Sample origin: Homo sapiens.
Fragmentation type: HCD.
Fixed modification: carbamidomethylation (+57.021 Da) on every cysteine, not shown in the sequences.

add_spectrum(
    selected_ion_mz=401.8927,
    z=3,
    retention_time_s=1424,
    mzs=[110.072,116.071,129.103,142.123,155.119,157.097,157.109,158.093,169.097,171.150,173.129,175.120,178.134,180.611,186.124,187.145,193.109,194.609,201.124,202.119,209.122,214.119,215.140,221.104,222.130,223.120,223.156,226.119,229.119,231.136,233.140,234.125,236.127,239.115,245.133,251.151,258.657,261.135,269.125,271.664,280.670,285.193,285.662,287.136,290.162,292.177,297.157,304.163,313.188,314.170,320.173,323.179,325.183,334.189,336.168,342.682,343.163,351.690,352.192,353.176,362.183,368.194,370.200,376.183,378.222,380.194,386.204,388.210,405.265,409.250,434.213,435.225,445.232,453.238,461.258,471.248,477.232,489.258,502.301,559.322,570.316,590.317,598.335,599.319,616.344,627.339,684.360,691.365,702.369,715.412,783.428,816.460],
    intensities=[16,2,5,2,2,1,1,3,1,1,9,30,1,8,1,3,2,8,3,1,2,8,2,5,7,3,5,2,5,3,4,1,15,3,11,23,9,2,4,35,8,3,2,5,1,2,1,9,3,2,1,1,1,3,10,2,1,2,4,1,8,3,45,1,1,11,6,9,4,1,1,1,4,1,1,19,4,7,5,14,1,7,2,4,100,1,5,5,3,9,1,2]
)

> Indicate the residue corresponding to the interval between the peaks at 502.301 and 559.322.
Difference 57.021, in line with glycine (G) (residue mass 57.021).

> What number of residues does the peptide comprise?
It has 11 residues.

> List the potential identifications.
HLHTVGGVVER
Estimated probability: 99%
Also possible: none in contention

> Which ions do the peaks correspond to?
110.072 -> imm H | 129.103 -> VG-CO internal | 157.097 -> VG internal | 157.109 -> y1-H2O | 158.093 -> y1-NH3 | 173.129 -> TV-CO internal | 175.120 -> y1 | 194.609 -> b3++ | 201.124 -> TV internal | 202.119 -> y3++ | 214.119 -> VGG internal | 221.104 -> HT-H2O internal | 223.156 -> a2 | 229.119 -> VE internal | 233.140 -> b2-H2O | 236.127 -> b4-H2O++ | 239.115 -> HT internal | 245.133 -> b4++ | 251.151 -> b2 | 285.662 -> b5-H2O++ | 287.136 -> y2-NH3 | 304.163 -> y2 | 313.188 -> VGGV internal | 314.170 -> b6-H2O++ | 323.179 -> b6++ | 342.682 -> b7-H2O++ | 351.690 -> b7++ | 370.200 -> b3-H2O | 386.204 -> y3-NH3 | 388.210 -> b3 | 471.248 -> b4-H2O | 489.258 -> b4 | 502.301 -> y4 | 559.322 -> y5 | 570.316 -> b5-H2O | 598.335 -> y6-H2O | 599.319 -> y6-NH3 | 616.344 -> y6 | 627.339 -> b6-H2O | 684.360 -> b7-H2O | 702.369 -> b7 | 715.412 -> y7 | 783.428 -> b8-H2O | 816.460 -> y8